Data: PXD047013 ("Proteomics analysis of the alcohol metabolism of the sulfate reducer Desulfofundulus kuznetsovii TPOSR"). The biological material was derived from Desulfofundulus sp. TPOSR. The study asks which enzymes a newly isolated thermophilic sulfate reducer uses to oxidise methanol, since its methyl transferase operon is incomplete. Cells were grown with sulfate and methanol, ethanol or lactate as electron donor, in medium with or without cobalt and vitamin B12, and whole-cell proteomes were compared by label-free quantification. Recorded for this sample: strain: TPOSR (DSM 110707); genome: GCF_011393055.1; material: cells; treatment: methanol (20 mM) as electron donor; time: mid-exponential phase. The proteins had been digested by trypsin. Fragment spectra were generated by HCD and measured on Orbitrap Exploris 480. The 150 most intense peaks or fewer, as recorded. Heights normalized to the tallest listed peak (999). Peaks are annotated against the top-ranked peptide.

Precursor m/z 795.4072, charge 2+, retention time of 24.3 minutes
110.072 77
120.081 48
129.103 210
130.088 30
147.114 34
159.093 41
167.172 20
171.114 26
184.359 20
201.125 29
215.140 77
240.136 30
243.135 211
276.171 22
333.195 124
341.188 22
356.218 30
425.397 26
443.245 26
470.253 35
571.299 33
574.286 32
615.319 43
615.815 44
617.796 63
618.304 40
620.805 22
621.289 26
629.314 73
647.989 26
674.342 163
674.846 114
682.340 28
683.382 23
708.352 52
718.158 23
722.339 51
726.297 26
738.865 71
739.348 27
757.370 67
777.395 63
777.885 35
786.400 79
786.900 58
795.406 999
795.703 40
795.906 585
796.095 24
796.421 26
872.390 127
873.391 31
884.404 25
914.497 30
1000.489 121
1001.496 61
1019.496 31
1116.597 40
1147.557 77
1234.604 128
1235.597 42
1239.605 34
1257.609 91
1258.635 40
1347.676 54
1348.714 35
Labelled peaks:
147.114 → y1 +K
333.195 → y2 +W
470.253 → y3 +H
571.299 → y4 +T
757.370 → y6 +GE
872.390 → y7 +D
1000.489 → y8 +K
1147.557 → y9 +F
574.286 → y9^2+
1234.604 → y10 +S
617.796 → y10^2+
1347.676 → y11 +L
674.342 → y11^2+
738.865 → y12^2+ +E
243.135 → b2 +LE
356.218 → b3 +L
443.245 → b4 +S
1019.496 → b9
1257.609 → b11 +TH
629.314 → b11^2+
722.339 → b12^2+ +W
129.103 → y1-H2O
130.088 → y1-NH3
682.340 → y5-H2O
739.348 → y6-H2O
1239.605 → b11-H2O
620.805 → b11-NH3^2+
215.140 → a2
786.400 → precursor-H2O^2+
795.406 → precursor^2+
201.125 → internal LS
276.171 → internal FK
110.072 → H immonium
120.081 → F immonium
159.093 → W immonium
674.846 → y11^2+ isotope
786.900 → precursor-H2O^2+ isotope
795.906 → precursor^2+ isotope
873.391 → y7 isotope
1001.496 → y8 isotope
Peptide: LELSFKDGETHWK
Confidence: 99%
Runners-up: none close
Molecular formula: C73H108N18O22
Error: +7.1 ppm
Share of listed intensity explained: 83%
Cleavages seen: 11 of 12